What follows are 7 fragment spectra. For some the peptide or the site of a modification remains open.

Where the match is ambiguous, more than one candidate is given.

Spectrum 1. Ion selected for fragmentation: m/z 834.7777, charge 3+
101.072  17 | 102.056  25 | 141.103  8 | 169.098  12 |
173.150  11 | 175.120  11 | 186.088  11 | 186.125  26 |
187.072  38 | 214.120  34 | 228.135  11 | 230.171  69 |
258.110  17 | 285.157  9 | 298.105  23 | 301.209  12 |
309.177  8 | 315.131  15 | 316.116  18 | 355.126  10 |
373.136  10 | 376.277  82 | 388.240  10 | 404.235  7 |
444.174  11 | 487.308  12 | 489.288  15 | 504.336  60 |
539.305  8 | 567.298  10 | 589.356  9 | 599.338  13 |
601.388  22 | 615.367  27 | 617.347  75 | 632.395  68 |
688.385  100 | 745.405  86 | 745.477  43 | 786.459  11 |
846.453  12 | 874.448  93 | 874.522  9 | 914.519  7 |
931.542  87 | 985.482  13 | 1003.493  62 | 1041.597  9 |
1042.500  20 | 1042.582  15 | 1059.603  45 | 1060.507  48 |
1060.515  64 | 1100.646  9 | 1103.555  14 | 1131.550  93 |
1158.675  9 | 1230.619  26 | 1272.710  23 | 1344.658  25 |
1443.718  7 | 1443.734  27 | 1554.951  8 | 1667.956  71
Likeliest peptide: [TMT6plex]-ASTQAGEEGAVNVQGEIQQK[TMT6plex] (99%)
Labelled peaks: y1 at 376.277, y2 at 504.336, y3 at 632.395, y4 at 745.477, y5 at 874.522, y6 at 931.542, y7 at 1059.603, y8 at 1158.675, y9 at 1272.710, b1 at 301.209, b2 at 388.240, b3 at 489.288, b4 at 617.347, b5 at 688.385, b6 at 745.405, b7 at 874.448, b8 at 1003.493, b9 at 1060.507, b10 at 1131.550, b11 at 1230.619, b12 at 1344.658, b13 at 1443.734, y2-NH3 at 487.308, y3-NH3 at 615.367, y6-NH3 at 914.519, y7-H2O at 1041.597, y7-NH3 at 1042.582, b4-H2O at 599.338, b8-H2O at 985.482, b9-H2O at 1042.500, a4 at 589.356, a7 at 846.453, a10 at 1103.555, int(QG) at 186.088, int(VN-CO) at 186.125, int(GE) at 187.072, int(VN) at 214.120, int(VQ) at 228.135, int(AGE) at 258.110, int(AVN) at 285.157, int(GEE-H2O) at 298.105, int(QGE) at 315.131, int(GEE) at 316.116, int(GEEG) at 373.136, immonium Q at 101.072, immonium E at 102.056, whole tag at 230.171

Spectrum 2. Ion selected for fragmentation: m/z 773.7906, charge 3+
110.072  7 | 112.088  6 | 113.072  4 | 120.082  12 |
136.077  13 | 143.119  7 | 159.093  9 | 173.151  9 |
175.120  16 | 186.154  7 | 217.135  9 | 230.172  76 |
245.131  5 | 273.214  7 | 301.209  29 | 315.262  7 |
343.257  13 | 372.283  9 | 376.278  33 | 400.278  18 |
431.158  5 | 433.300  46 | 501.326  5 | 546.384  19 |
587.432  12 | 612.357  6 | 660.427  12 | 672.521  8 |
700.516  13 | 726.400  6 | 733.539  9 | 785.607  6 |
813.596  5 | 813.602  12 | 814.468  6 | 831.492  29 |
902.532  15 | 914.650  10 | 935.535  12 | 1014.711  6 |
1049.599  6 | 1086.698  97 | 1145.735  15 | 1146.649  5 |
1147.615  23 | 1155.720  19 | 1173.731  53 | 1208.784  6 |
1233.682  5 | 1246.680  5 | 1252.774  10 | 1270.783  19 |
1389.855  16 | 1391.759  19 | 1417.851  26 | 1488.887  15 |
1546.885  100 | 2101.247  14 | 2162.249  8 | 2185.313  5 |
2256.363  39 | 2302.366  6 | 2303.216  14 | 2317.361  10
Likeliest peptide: [TMT6plex]-K[TMT6plex]LLTGDSPFAGNNLGK[TMT6plex] (99%)
Labelled peaks: y1 at 376.278, y2 at 433.300, y3 at 546.384, y4 at 660.427, y6 at 831.492, y7 at 902.532, y8 at 1049.599, y9 at 1146.649, y10 at 1233.682, b1 at 587.432, b2 at 700.516, b3 at 813.596, b4 at 914.650, b6 at 1086.698, b7 at 1173.731, b8 at 1270.783, b9 at 1417.851, b10 at 1488.887, y6-NH3 at 814.468, b7-H2O at 1155.720, b8-H2O at 1252.774, b14-NH3^2+ at 935.535, a2 at 672.521, a3 at 785.607, a7 at 1145.735, a9 at 1389.855, int(PF-CO) at 217.135, int(PF) at 245.131, immonium F at 120.082, whole tag at 230.172

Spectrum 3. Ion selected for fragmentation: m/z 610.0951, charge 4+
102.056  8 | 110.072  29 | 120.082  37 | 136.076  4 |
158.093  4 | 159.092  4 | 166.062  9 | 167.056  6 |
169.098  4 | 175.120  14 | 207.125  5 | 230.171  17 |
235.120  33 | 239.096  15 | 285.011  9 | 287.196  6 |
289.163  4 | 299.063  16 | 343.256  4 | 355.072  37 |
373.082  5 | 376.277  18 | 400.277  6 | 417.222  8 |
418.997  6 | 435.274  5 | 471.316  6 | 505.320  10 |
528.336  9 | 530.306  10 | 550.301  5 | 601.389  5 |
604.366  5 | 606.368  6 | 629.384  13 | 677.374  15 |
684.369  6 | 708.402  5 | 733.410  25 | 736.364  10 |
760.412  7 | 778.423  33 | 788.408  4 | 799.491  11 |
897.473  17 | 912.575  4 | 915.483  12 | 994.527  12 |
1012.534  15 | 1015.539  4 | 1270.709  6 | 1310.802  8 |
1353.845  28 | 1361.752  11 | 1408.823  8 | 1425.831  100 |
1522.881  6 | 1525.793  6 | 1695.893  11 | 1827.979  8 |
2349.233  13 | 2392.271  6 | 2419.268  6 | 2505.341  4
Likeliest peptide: [TMT6plex]-GLAGTLGLLERDPHTFLQGGR (99%)
Labelled peaks: y1 at 175.120, y3 at 289.163, y4 at 417.222, y5 at 530.306, y6 at 677.374, y7 at 778.423, y8 at 915.483, y9 at 1012.534, y13 at 1525.793, y15 at 1695.893, b1 at 287.196, b2 at 400.277, b3 at 471.316, b4 at 528.336, b5 at 629.384, b7 at 799.491, b8 at 912.575, b11 at 1310.802, b12 at 1425.831, b13 at 1522.881, y1-NH3 at 158.093, y7-H2O at 760.412, y8-H2O at 897.473, y9-H2O at 994.527, a5 at 601.389, int(PH-CO) at 207.125, int(PH) at 235.120, immonium E at 102.056, immonium H at 110.072, immonium F at 120.082, whole tag at 230.171

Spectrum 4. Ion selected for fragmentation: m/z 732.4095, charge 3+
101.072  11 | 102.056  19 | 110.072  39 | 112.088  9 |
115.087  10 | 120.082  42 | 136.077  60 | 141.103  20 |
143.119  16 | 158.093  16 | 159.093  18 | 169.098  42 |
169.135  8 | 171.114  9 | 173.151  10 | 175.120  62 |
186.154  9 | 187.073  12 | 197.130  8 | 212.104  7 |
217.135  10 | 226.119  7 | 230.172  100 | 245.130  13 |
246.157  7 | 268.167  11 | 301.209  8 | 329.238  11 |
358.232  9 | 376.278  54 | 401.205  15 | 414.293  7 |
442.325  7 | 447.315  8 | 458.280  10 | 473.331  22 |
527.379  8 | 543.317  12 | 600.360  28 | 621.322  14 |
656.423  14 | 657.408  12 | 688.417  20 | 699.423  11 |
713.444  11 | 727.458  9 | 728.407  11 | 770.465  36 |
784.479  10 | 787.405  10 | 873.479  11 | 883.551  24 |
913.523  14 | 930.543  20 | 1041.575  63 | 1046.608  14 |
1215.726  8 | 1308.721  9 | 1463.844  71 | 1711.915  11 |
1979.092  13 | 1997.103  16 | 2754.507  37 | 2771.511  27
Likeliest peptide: [TMT6plex]-ALLEAGEAGLPATDLAQVAR (99%)
Labelled peaks: y1 at 175.120, y2 at 246.157, y6 at 657.408, y8 at 873.479, b1 at 301.209, b2 at 414.293, b3 at 527.379, b4 at 656.423, b5 at 727.458, b6 at 784.479, b7 at 913.523, b9 at 1041.575, y1-NH3 at 158.093, immonium Q at 101.072, immonium E at 102.056, immonium R-NH3 at 112.088, whole tag at 230.172

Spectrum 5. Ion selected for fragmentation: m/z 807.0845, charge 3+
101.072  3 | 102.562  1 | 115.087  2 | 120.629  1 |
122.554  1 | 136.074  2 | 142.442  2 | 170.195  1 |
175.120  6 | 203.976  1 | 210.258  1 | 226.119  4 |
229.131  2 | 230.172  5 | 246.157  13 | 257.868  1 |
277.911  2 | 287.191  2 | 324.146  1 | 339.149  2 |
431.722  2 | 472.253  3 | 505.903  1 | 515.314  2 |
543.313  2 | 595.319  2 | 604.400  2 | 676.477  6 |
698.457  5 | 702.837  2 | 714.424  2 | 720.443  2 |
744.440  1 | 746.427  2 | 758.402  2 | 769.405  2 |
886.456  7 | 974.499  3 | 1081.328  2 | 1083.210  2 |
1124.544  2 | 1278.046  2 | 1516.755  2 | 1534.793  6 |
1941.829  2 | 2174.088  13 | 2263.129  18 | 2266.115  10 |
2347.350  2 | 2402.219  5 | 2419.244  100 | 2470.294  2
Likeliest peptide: [TMT6plex]-GQQQSQPQQQQRPAQPEAR (90%)
Labelled peaks: y1 at 175.120, y2 at 246.157, y4 at 472.253, b1 at 287.191, b3 at 543.313, b5 at 758.402, b6 at 886.456, b15^2+ at 974.499, b17 at 2174.088, y2-NH3 at 229.131, y13-NH3 at 1516.755, a3 at 515.314, p at 2419.244, immonium Q at 101.072, whole tag at 230.172

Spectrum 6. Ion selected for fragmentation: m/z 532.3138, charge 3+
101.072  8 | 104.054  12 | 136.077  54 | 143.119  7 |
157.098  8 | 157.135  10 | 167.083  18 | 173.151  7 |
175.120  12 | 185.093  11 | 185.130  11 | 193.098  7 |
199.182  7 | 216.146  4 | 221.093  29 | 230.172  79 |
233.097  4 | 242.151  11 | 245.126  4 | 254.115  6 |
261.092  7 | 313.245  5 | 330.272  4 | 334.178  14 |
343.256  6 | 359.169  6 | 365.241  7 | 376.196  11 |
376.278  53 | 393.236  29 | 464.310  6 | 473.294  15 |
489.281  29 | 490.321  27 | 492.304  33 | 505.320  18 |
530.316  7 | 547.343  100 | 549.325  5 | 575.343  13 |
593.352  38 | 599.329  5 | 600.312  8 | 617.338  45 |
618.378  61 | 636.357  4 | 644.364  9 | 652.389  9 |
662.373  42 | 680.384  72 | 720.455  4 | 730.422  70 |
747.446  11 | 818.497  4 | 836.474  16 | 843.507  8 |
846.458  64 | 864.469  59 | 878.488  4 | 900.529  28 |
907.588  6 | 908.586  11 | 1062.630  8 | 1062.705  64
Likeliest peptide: [TMT6plex]-YVTSPSIAGNK[TMT6plex] (99%)
Labelled peaks: y1 at 376.278, y2 at 490.321, y3 at 547.343, y4 at 618.378, y6 at 818.497, b1 at 393.236, b2 at 492.304, b3 at 593.352, b4 at 680.384, b6 at 864.469, y2-NH3 at 473.294, y3-NH3 at 530.316, b3-H2O at 575.343, b4-H2O at 662.373, b6-H2O at 846.458, a1 at 365.241, a2 at 464.310, a4 at 652.389, a6 at 836.474, int(SP-CO) at 157.098, int(IA-CO) at 157.135, int(SP-H2O) at 167.083, int(SP) at 185.093, int(IA) at 185.130, int(IAG) at 242.151, immonium Y at 136.077, whole tag at 230.172

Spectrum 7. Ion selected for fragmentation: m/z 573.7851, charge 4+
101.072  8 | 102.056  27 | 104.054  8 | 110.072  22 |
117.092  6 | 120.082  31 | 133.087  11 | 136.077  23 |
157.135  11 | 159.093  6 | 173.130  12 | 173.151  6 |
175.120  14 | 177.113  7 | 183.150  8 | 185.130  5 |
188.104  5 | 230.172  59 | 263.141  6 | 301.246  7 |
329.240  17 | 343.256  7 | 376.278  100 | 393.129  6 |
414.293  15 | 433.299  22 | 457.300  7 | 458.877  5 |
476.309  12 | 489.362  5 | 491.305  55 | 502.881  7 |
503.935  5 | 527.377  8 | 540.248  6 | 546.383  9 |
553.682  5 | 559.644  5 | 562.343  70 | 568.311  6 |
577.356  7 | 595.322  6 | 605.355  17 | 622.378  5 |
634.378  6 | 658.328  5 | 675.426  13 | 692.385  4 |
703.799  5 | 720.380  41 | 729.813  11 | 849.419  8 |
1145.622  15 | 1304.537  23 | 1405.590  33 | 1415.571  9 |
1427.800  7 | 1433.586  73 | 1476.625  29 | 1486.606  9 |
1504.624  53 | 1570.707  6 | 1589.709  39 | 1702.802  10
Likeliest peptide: no confident match

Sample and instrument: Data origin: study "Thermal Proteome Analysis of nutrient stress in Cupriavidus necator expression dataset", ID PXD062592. Derived from Cupriavidus necator H16. The proteins underwent trypsin digestion. For these measurements the instrument was Q Exactive. These are deconvoluted peaks, so an ion of higher charge, the precursor included, can appear at its 1+ m/z.